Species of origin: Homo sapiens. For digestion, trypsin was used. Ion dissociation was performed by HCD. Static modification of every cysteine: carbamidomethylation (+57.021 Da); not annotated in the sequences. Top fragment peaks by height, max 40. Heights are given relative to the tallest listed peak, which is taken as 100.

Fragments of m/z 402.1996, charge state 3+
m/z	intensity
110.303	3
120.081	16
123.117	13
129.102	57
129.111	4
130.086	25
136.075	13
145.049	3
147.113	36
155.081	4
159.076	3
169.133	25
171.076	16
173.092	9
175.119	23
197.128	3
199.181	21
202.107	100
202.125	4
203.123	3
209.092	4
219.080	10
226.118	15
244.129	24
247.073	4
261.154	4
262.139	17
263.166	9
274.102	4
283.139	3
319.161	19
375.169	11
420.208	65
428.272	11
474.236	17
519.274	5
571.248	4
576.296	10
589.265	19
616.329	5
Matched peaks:
  129.102 y1-18
  130.086 y1-17
  147.113 y1
  159.076 internal TG
  169.133 internal PV-28
  197.128 internal PV
  219.080 internal DM-28
  226.118 b2-18
  244.129 b2
  247.073 internal DM
  262.139 y2
  274.102 internal TGD
  319.161 y3
  375.169 b3
  420.208 y4
  474.236 b4
  519.274 y5
  571.248 b5-18
  589.265 b5
  616.329 y6
Putative peptide: KDMVDPVTGDK (99%)
Modifications: none
Molecular formula: C50H85N13O19S
Theoretical neutral mass: 1203.5805 Da
Mass error: -3.0 ppm
Explained intensity: 57%
Species: Homo sapiens
Observed mass: 1203.577 Da
Residues the ladder does not order: K1-D2